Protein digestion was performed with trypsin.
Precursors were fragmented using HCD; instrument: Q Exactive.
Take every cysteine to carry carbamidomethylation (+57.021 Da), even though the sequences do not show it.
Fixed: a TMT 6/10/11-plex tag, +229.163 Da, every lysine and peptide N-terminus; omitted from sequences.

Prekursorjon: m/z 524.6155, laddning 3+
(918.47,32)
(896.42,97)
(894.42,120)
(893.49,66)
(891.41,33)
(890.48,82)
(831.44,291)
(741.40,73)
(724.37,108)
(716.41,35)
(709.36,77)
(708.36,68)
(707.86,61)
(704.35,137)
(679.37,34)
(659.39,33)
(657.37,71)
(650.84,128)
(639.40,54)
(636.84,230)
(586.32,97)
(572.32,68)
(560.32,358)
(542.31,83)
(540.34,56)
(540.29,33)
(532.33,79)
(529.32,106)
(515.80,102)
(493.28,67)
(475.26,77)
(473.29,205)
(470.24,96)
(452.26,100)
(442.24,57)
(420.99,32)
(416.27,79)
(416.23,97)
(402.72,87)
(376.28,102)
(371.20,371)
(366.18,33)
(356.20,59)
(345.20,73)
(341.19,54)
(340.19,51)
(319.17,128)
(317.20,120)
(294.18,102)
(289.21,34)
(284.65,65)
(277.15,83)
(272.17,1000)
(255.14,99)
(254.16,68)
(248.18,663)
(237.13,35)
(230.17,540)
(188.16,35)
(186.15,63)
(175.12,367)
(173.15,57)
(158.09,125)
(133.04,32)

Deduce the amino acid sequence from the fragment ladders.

In neutral form, the 3+ precursor at m/z 524.6155 has a mass of 1570.825 Da.

The y series goes from the C-terminus, and its starting value is water plus a proton (19.018):
y1 175.12: +156.10 = R
y2 272.17: +97.05 = P
y ion 741.40: +469.23 = an unassigned stretch
From the last y ion up to MH+: 830.43 = an unassigned stretch

Start at 1.007 (a proton) and follow the b series from the N-terminus:
b1 317.20: +316.19 = S with the terminal +229.16
b2 416.27: +99.07 = V
b3 473.29: +57.02 = G
b4 560.32: +87.03 = S
b5 659.39: +99.07 = V
b6 716.41: +57.02 = G
b7 831.44: +115.03 = D
b8 918.47: +87.03 = S

Between the cleavages of b 918.47 and y 272.17, by the precursor mass: 382.20 = an unassigned stretch

From these steps alone: SVGSVGDS[382.20 Da]PR.

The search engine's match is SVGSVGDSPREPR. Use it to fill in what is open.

PRE weighs 382.196, for the gap of 382.20.
Peptide mass: 1570.827 Da (calculated).

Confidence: 0.99
Fragment annotation:
158.09,y(1)-NH3
175.12,y(1)
230.17,cleaved tag
254.16,y(2)-H2O
255.14,y(2)-NH3
272.17,y(2)
289.21,a(1)
317.20,b(1)
319.17,y(5)-NH3(2+)
341.19,internal-SPR
371.20,y(6)(2+)
416.27,b(2)
470.24,internal-SPRE
473.29,b(3)
532.33,a(4)
540.29,y(4)-NH3
542.31,b(4)-H2O
560.32,b(4)
586.32,b(10)(2+)
650.84,b(11)(2+)
659.39,b(5)
716.41,b(6)
724.37,y(6)-NH3
741.40,y(6)
831.44,b(7)
890.48,a(8)
896.42,y(8)-NH3
918.47,b(8)